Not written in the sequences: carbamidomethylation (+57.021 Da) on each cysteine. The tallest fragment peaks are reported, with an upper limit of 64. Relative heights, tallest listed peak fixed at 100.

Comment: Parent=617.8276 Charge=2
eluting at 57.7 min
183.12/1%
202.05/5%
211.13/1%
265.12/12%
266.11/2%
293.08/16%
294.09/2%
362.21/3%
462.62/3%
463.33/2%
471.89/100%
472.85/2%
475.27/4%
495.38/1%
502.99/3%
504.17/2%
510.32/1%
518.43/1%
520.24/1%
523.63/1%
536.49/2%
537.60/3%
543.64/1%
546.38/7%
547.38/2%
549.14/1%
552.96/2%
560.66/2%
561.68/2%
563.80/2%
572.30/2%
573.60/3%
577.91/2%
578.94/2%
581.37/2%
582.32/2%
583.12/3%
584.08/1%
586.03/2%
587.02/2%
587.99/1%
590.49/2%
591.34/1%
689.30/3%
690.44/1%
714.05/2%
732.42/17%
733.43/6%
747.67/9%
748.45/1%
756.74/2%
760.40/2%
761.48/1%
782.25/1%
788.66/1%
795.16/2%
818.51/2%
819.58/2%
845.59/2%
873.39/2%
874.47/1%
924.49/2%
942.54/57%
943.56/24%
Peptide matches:
* YEPLWAIGTGK 0.50
* YEPIWAIGTGK 0.50
These differ only by I and L, which have the same mass.
What each peak is (best match):
183.12/1% [unknown]
202.05/5% [unknown]
211.13/1% [unknown]
265.12/12% [a2]
266.11/2% [unknown]
293.08/16% [b2]
294.09/2% [unknown]
362.21/3% [unknown]
462.62/3% [unknown]
463.33/2% [unknown]
471.89/100% [y9(2+)]
472.85/2% [unknown]
475.27/4% [unknown]
495.38/1% [unknown]
502.99/3% [unknown]
504.17/2% [unknown]
510.32/1% [unknown]
518.43/1% [unknown]
520.24/1% [unknown]
523.63/1% [unknown]
536.49/2% [unknown]
537.60/3% [unknown]
543.64/1% [unknown]
546.38/7% [y6]
547.38/2% [y6 M+1]
549.14/1% [unknown]
552.96/2% [unknown]
560.66/2% [unknown]
561.68/2% [unknown]
563.80/2% [unknown]
572.30/2% [unknown]
573.60/3% [unknown]
577.91/2% [unknown]
578.94/2% [unknown]
581.37/2% [unknown]
582.32/2% [unknown]
583.12/3% [unknown]
584.08/1% [unknown]
586.03/2% [unknown]
587.02/2% [unknown]
587.99/1% [unknown]
590.49/2% [unknown]
591.34/1% [unknown]
689.30/3% [b5]
690.44/1% [b5 M+1]
714.05/2% [unknown]
732.42/17% [y7]
733.43/6% [y7 M+1]
747.67/9% [unknown]
748.45/1% [unknown]
756.74/2% [unknown]
760.40/2% [unknown]
761.48/1% [unknown]
782.25/1% [unknown]
788.66/1% [unknown]
795.16/2% [unknown]
818.51/2% [unknown]
819.58/2% [unknown]
845.59/2% [unknown]
873.39/2% [b7]
874.47/1% [b7 M+1]
924.49/2% [unknown]
942.54/57% [y9]
943.56/24% [y9 M+1]

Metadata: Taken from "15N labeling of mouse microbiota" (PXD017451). Protease: trypsin. Instrument: LTQ Orbitrap Elite, CID. Expect fragment mass errors of up to 0.5 m/z.